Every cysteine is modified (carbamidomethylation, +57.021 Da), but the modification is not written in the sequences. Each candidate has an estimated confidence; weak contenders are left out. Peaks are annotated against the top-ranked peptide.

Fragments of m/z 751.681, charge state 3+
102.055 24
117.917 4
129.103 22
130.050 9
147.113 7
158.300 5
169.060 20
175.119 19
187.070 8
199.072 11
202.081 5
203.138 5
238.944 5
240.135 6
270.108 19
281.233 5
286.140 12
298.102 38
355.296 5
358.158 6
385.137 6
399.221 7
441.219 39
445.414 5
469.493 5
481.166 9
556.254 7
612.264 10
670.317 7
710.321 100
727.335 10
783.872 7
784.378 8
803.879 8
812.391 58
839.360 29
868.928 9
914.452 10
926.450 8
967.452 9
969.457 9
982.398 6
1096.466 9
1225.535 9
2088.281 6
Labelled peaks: 710.321 y6, 812.391 y14++, 441.219 y3, 298.102 b3-H2O, 839.360 y7, 102.055 a1, 169.060 b2-H2O, 175.119 y1, 270.108 internal-PGD, 286.140 internal-GLD, 727.335 y12++, 612.264 b6-H2O, 868.928 y15++, 969.457 y17++, 1225.535 y10, 967.452 y8, 784.378 y13++ 13C, 187.070 b2, 803.879 y14-NH3++, 783.872 y13++, 399.221 internal-LGLD, 556.254 y4, 385.137 b4-H2O, 358.158 internal-DLE, 202.081 internal-SN
Suggested sequence: EGESNLGLDLEEKEPGDHER
Confidence in the match: very strong, 99%
Alternative assignments: none
Modifications: none
Calculated mass: 2252.0193 Da
Explained intensity: 76%
Cleavages seen: 13 of 19
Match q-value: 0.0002
Source protein: Small integral membrane protein 24 (SMIM24, O75264)
Protein's organism: Homo sapiens

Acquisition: Species sampled: Homo sapiens. Conditions of this sample: run type: fraction series; material: kidney cortex biopsy, pooled; fraction: gel slice 17. Digestion protease: trypsin. Measured on Q Exactive HF.